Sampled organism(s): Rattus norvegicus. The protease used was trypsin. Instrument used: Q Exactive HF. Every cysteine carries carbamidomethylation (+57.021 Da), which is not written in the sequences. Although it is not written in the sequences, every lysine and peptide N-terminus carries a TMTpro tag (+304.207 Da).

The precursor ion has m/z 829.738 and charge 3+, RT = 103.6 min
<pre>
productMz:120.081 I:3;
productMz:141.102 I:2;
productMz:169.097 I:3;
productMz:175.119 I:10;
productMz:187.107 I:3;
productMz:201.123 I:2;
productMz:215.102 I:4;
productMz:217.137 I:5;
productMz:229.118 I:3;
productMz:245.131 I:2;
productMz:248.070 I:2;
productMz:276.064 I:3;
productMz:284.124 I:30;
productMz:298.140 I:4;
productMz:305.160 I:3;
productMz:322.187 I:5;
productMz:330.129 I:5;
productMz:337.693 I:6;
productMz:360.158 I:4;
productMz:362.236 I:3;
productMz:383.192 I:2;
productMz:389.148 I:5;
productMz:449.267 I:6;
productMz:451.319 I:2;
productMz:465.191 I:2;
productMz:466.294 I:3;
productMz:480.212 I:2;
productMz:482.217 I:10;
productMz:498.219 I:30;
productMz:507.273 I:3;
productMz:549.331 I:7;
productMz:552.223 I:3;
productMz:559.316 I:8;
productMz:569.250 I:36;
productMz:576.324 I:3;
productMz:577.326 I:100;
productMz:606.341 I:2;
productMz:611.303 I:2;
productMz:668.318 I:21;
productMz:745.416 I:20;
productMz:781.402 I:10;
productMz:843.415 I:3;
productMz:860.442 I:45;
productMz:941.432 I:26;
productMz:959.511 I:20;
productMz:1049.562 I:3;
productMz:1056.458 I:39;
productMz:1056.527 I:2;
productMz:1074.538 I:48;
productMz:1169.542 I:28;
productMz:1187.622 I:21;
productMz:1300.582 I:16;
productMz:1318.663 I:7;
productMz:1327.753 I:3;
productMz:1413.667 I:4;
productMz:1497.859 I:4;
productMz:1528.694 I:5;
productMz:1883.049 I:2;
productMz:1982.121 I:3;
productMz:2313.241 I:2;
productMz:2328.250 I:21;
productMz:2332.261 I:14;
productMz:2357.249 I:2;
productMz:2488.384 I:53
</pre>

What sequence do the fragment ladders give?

The uncharged mass of the precursor at m/z 829.738 (3+) is 2486.192 Da.

The y ladder begins at 19.018 (water plus a proton) and is read from the C-terminus:
y1 175.119: +156.101 = R
y2 322.187: +147.068 = F
y3 482.217: +160.030 = C(+57.02)
y4 569.250: +87.033 = S
y5 668.318: +99.068 = V
y6 781.402: +113.084 = L/I
y7 941.432: +160.030 = C(+57.02)
y8 1056.458: +115.026 = D
y9 1169.542: +113.084 = L/I
y10 1300.582: +131.040 = M
y11 1413.667: +113.085 = L/I
y12 1528.694: +115.027 = D
The gap from the last y ion to the whole peptide (MH+) is 958.51, which corresponds to a gap that this step does not resolve

b ladder, read from the N-terminal end, beginning with a proton (1.007):
b1 362.236: +361.229 = G with the terminal +304.21
b2 449.267: +87.031 = S
b3 577.326: +128.059 = Q
b5 745.416: +168.090 = a gap consistent with A + P
b6 860.442: +115.026 = D
b7 959.511: +99.069 = V
b8 1074.538: +115.027 = D
b9 1187.622: +113.084 = L/I
b10 1318.663: +131.041 = M

Partial sequence: GSQ[168.090]DVDLMLDCLVSCFR. Read L as L or I.

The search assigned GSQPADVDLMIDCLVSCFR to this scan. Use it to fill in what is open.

Gap 168.090 -> PA (168.090)
The peptide's calculated mass is 2486.193 Da.

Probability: 0.99
Ion assignments: 577.33 b3 | 1074.54 b8 | 860.44 b6 | 1056.46 y8 | 569.25 y4 | 284.12 PAD internal | 498.22 PADVD internal | 1169.54 y9 | 941.43 y7 | 1187.62 b9 | 668.32 y5 | 745.42 b5 | 959.51 b7 | 1300.58 y10 | 482.22 y3 | 781.40 y6 | 175.12 y1 | 559.32 b3-H2O | 549.33 a3 | 1318.66 b10 | 449.27 b2 | 330.13 DVD internal | 322.19 y2 | 389.15 IDC internal | 1528.69 y12 | 217.14 LM-CO internal | 1413.67 y11 | 215.10 DV internal | 360.16 DLM internal | 305.16 y2-NH3 | 120.08 imm. F | 187.11 VS internal | 552.22 y4-NH3 | 169.10 PA internal | 276.06 DC internal | 229.12 DL internal | 843.42 b6-NH3 | 362.24 b1 | 201.12 DL-CO internal | 383.19 PADV internal | 245.13 LM internal | 465.19 y3-NH3 | 141.10 PA-CO internal | 1056.53 b8-H2O | 611.30 PADVDL internal | 248.07 SC internal